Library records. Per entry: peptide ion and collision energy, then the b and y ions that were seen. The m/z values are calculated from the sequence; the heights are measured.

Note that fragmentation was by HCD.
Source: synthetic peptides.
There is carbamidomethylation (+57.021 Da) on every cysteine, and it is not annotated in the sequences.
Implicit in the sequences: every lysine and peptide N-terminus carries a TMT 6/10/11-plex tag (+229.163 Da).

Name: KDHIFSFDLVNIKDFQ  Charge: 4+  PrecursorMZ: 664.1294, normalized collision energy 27
147.08 25 y1
294.14 7 y2
409.17 3 y3
476.80 4 b4 2+
483.60 44 b8 3+
497.28 5 y6 2+
521.30 15 b9 3+
550.34 4 b5 2+
554.32 6 b10 3+
592.33 11 b11 3+
724.90 61 b8 2+
749.12 32 b13 3+
766.43 25 y4
781.44 100 b9 2+
787.46 49 b14 3+
830.98 34 b10 2+
836.48 30 b15 3+
879.51 9 y5
888.00 29 b11 2+
993.56 22 y6

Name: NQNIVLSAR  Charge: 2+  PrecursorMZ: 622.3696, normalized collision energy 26
175.12 100 y1
246.16 9 y2
333.19 16 y3
344.21 31 b1
446.27 17 y4
472.27 24 b2
545.34 19 y5
586.31 23 b3
658.42 11 y6
699.40 52 b4
772.47 26 y7
798.47 78 b5
900.53 29 y8
911.55 54 b6
998.58 27 b7
1069.62 41 b8

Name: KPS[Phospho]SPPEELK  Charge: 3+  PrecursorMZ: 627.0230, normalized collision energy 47
294.22 60 b1 2+
342.74 11 b2 2+
376.28 100 y1
422.75 11 y5 2+
471.28 13 y6 2+
489.36 50 y2
587.43 67 b1
618.40 39 y3
747.45 22 y4
844.50 44 y5
941.55 22 y6
1028.58 2 y7

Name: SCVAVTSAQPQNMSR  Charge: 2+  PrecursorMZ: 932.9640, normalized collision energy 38
175.12 31 y1
262.15 9 y2
317.20 36 b1
477.23 77 b2
576.30 52 b3
647.34 100 b4
732.35 52 y6
746.41 51 b5
847.45 32 b6
860.40 13 y7
934.49 16 b7
1018.47 24 y9
1119.52 44 y10
1133.58 38 b9
1218.59 28 y11
1289.63 45 y12
1388.70 16 y13
1548.73 18 y14

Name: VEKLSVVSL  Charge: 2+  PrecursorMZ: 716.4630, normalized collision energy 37
132.10 2 y1
219.13 9 y2
318.20 1 y3
329.24 10 b1
458.28 8 b2
464.82 16 b4 2+
508.33 94 b5 2+
557.87 100 b6 2+
607.40 73 b7 2+
650.92 27 b8 2+
815.54 2 b3
928.62 2 b4
974.64 2 y7
1015.66 3 b5
1103.69 4 y8
1114.72 3 b6
1213.79 1 b7

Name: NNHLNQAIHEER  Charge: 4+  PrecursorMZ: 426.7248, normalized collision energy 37
175.12 38 y1
285.64 42 y4 2+
298.16 46 b3 2+
304.16 48 y2
342.18 3 y5 2+
344.21 32 b1
354.70 23 b4 2+
377.70 2 y6 2+
411.72 73 b5 2+
433.20 62 y3
441.73 1 y7 2+
458.26 100 b2
475.75 44 b6 2+
498.75 3 y8 2+
511.27 15 b7 2+
570.26 84 y4
595.32 50 b3
683.35 26 y5
708.40 9 b4
754.38 26 y6
765.39 2 b11 2+
822.44 5 b5
882.44 5 y7
996.49 4 y8

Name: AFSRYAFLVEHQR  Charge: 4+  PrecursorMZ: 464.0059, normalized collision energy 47
175.12 75 y1
220.62 20 y3 2+
301.21 35 b1
303.18 43 y2
346.21 100 b4 2+
427.74 30 b5 2+
440.24 49 y3
448.28 24 b2
463.26 60 b6 2+
535.31 14 b3
536.79 38 b7 2+
569.28 33 y4
593.33 7 b8 2+
668.35 15 y5
854.47 4 b5
925.51 4 b6
1072.58 5 b7

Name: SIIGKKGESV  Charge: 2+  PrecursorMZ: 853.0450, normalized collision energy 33
317.20 22 b1
430.29 43 b2
543.37 32 b3
581.86 12 y7 2+
600.39 7 b4
638.41 21 y8 2+
657.96 30 b6 2+
686.47 13 b7 2+
694.95 9 y9 2+
748.44 8 y5
750.99 100 b8 2+
794.51 32 b9 2+
1105.70 7 y6
1162.72 32 y7
1275.80 16 y8
1388.89 7 y9

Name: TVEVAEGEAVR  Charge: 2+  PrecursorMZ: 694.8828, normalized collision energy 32
175.12 100 y1
274.19 7 y2
331.22 65 b1
345.22 66 y3
430.29 37 b2
474.27 3 y4
531.29 81 y5
559.33 68 b3
658.40 58 b4
660.33 14 y6
729.43 49 b5
731.37 37 y7
830.44 51 y8
858.48 67 b6
915.50 22 b7
959.48 44 y9
1044.54 55 b8
1058.55 56 y10
1115.58 44 b9
1214.65 30 b10

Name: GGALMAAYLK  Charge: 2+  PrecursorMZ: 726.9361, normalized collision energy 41
287.19 15 b1
344.21 30 b2
376.28 61 y1
415.25 93 b3
489.36 31 y2
528.33 100 b4
652.42 21 y3
659.37 88 b5
723.46 12 y4
730.41 81 b6
794.50 16 y5
801.45 54 b7
925.54 10 y6
964.51 23 b8
1038.62 5 y7
1077.60 5 b9